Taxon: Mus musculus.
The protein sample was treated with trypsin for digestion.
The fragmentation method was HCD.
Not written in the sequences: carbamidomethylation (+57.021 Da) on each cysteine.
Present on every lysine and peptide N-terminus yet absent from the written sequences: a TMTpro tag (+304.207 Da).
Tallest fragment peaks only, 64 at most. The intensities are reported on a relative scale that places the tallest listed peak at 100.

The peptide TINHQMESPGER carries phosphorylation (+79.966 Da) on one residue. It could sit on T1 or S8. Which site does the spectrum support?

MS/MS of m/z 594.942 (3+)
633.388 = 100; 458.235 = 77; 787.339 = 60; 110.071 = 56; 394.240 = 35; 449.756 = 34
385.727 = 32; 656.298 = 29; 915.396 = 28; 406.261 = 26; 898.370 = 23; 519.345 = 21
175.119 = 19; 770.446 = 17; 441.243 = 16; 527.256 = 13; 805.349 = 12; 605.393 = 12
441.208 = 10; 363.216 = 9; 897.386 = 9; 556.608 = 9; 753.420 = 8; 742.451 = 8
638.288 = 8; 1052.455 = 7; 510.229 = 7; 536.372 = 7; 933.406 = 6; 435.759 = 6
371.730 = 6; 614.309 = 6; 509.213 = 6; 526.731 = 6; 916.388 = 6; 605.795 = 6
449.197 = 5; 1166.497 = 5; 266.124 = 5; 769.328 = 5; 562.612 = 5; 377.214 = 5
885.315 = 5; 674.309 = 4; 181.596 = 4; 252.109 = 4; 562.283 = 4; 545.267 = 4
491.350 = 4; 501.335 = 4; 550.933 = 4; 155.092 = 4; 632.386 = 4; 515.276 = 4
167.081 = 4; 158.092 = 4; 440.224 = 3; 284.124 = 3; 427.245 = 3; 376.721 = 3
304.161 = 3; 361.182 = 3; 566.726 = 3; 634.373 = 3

It is on S8, making the peptide TINHQMES[Phospho]PGER. It is S8, and not T1, that fits b4++ at 385.727, b5++ at 449.756 and b3 at 633.388.

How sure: 0.99
Assignments: imm. H (110.071), y1-NH3 (158.092), y1 (175.119), int. NH (252.109), int. HQ (266.124), int. PGE (284.124), y2 (304.161), y3 (361.182), b4-H2O++ (376.721), b4-NH3++ (377.214), b4++ (385.727), b1 (406.261), y4-H2O (440.224), y4-NH3 (441.208), b5-NH3++ (441.243), b5++ (449.756), y4 (458.235), a2 (491.350), b2-H2O (501.335), b6++ (515.276), b2 (519.345), y9-H3PO4++ (526.731), y5-H3PO4 (527.256), prec-H3PO4+++ (562.283), a3 (605.393), b8-H3PO4++ (614.309), b3 (633.388), y6-H3PO4 (656.298), a4 (742.451), b4-NH3 (753.420), b4 (770.446), y7-H3PO4 (787.339), y7 (885.315), y8-H3PO4 (915.396), y9-H3PO4 (1052.455), y10-H3PO4 (1166.497)